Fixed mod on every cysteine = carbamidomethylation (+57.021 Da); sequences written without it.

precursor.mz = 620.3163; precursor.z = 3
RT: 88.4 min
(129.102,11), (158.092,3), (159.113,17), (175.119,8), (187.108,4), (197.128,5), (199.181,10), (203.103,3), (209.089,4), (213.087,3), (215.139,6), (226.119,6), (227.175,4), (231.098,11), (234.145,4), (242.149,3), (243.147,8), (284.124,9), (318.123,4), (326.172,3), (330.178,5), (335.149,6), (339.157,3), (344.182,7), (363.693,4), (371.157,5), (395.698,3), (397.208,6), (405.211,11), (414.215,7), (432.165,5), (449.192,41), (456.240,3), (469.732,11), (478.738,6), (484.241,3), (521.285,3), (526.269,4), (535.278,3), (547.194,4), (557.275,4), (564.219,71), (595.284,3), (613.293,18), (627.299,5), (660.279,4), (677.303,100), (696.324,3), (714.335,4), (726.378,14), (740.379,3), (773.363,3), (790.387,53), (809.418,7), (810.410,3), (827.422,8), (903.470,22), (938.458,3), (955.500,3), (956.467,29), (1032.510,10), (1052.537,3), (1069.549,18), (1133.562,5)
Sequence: NKSPGEITELILDNCR 98%
Calculated mass: 1857.9255 Da
Precursor error: +0.9 ppm
Explained intensity: 89%
Cleavages seen: 12 of 15
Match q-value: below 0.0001
Source protein: Acidic leucine-rich nuclear phosphoprotein 32 family member A (NEMVEDRAFT_v1g104042, A7S469)
Residues: 11-26
Protein's organism: Nematostella vectensis
Measured neutral mass: 1857.927 Da
Residues whose order the peaks leave open: N1-K2, P4-E6
Annotation: 158.09 y1-NH3, 175.12 y1, 197.13 internal IT-H2O, 199.18 internal LI-CO, 203.10 internal TE-CO, 213.09 internal TE-H2O, 215.14 internal IT, 226.12 b2-NH3, 227.18 internal LI, 231.10 internal TE, 243.15 b2, 284.12 internal PGE, 318.12 y2-NH3, 326.17 internal EIT-H2O, 330.18 b3, 335.15 y2, 339.16 y5^2, 344.18 internal EIT, 363.69 b7^2, 371.16 internal SPGE, 395.70 y6^2, 397.21 internal PGEI, 405.21 b8-H2O^2, 414.22 b8^2, 432.17 y3-NH3, 449.19 y3, 469.73 b9-H2O^2, 478.74 b9^2, 526.27 b10-H2O^2, 535.28 b10^2, 547.19 y4-NH3, 564.22 y4, 595.28 b6-H2O, 613.29 b6, 627.30 internal PGEITE, 660.28 y5-NH3, 677.30 y5, 726.38 b7, 773.36 y6-NH3, 790.39 y6, 809.42 b8-H2O, 827.42 b8, 903.47 y7, 938.46 b9-H2O, 956.47 b9, 1032.51 y8, 1069.55 b10, 1133.56 y9

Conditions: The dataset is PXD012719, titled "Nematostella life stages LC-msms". The biological source of the sample is Nematostella vectensis. Proteolysis: trypsin. The measurements used Q Exactive as the mass spectrometer and HCD for fragmentation.